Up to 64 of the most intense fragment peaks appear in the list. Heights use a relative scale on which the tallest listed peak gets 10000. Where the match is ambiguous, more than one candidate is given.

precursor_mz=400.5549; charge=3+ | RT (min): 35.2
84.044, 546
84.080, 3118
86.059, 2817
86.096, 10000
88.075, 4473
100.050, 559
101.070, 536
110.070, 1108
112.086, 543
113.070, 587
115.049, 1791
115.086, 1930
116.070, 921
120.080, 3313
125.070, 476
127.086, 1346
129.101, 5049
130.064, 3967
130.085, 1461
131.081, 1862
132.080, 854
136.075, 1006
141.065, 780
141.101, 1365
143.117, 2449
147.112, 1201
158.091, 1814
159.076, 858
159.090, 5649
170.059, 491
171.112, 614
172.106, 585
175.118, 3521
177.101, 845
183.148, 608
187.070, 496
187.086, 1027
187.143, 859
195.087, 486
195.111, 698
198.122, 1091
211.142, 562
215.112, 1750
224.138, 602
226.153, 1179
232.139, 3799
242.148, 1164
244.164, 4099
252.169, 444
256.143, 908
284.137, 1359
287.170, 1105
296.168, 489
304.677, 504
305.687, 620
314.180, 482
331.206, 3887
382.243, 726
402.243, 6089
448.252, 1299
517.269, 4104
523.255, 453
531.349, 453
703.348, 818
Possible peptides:
1. [Carbamidomethyl]-TKLPWDAVGR | probable
Formula: C54H86N16O15
Share of listed intensity explained: 52%
Bonds covered: 8 of 9
Precursor neutral mass: 1198.643 Da
Order not fixed by the main ion series: L3-P4
Labelled peaks: 175.118 y1+ | 232.139 y2+ | 331.206 y3+ | 402.243 y4+ | 517.269 y5+ | 703.348 y6+ | 159.076 b1+ | 287.170 b2+ | 158.091 y1-NH3+ | 215.112 y2-NH3+ | 314.180 y3-NH3+ | 382.243 b3-H2O+ | 131.081 a1+ | 143.117 int AV-CO | 171.112 int AV | 183.148 int LP-CO | 187.070 int DA | 211.142 int LP | 256.143 int PW-CO | 284.137 int PW | 84.080 imm. K-NH3 | 86.096 imm. L/I | 112.086 imm. R-NH3 | 159.090 imm. W

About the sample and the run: The digestion used trypsin. Acquired with HCD fragmentation.